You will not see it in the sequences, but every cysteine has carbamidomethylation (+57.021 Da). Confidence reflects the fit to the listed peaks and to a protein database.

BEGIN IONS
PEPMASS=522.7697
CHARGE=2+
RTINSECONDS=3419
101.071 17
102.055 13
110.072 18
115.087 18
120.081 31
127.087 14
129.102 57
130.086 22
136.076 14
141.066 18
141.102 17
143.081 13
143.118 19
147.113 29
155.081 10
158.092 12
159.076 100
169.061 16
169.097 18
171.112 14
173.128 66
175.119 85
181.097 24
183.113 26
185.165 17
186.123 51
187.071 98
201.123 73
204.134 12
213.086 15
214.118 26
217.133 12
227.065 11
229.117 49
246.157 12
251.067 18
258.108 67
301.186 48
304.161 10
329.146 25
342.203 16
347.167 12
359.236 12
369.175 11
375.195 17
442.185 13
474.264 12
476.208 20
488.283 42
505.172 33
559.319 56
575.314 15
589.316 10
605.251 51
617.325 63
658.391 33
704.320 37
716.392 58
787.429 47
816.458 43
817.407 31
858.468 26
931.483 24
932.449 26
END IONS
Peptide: DAAAVEELAR (confidence 0.99)
Mods: none; Chemical formula: C43H73N13O17; Explained intensity: 36%; Backbone bonds with an ion: 8 of 9; Organism: Chlorella vulgaris; Observed mass: 1043.525 Da; Order not fixed by the main ion series: D1-A2
Labelled peaks:
mz,ion
102.055,immonium E
158.092,y1-NH3
159.076,a2
169.061,b2-H2O
175.119,y1
187.071,b2
214.118,internal AAA
246.157,y2
258.108,b3
329.146,b4
359.236,y3
488.283,y4
617.325,y5
716.392,y6
787.429,y7
858.468,y8
Probably co-isolated: LDGTVAALER (2+), giving b2 229.117, y2 304.161, y5 559.319, y6 658.391, y8 816.458, y9 931.483

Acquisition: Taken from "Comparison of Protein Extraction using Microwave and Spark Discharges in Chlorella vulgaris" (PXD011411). Sampled organism(s): Chlorella vulgaris. Sample details: material: whole cells; treatment: spark discharge; extract: pellet; time: directly processed. Digestion was done with trypsin. Instrument: Q Exactive, HCD.